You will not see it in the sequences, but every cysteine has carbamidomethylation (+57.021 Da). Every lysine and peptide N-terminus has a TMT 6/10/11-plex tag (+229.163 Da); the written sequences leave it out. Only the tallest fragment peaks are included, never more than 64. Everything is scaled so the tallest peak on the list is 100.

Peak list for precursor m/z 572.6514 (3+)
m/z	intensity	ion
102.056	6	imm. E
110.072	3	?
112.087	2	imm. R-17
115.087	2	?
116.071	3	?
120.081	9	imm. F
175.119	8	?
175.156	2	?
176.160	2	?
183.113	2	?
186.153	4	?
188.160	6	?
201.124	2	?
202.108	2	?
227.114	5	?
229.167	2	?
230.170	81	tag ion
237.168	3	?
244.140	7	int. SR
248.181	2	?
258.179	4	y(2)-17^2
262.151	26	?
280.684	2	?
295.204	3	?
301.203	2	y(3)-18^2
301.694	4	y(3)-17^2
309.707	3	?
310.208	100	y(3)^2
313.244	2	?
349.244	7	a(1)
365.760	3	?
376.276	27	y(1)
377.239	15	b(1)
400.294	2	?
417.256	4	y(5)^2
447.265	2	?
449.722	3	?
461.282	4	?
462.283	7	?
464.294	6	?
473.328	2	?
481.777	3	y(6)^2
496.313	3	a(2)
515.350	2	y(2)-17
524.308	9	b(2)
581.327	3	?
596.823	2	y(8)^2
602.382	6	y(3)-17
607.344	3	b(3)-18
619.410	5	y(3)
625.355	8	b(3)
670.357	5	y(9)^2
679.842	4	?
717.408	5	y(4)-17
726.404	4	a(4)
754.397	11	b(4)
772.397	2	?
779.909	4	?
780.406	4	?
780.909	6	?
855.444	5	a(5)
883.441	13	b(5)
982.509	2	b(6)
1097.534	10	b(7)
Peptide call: FFTEEVDSRK, 0.99
Modified residues: only the fixed ones
Molecular formula: C72[13C]8H124N16[15N]2O23
Calculated mass: 1714.9296 Da
Mass error: +1.6 ppm
Explained intensity: 73%
Organism: Mus musculus
Neutral mass: 1714.932 Da

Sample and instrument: In terms of species, the sample is from Mus musculus. Conditions of this sample: strain: C57BL/6 background; material: tibialis anterior muscle; health: mixed: healthy and Duchenne muscular dystrophy models; time: 16 weeks of age; multiplexed genotypes: wild type, mdx, mdx52 (3 mice each); fraction: IEF fraction 62. The proteins underwent trypsin digestion. The peptide ions were fragmented by HCD; the mass spectrometer was Q Exactive.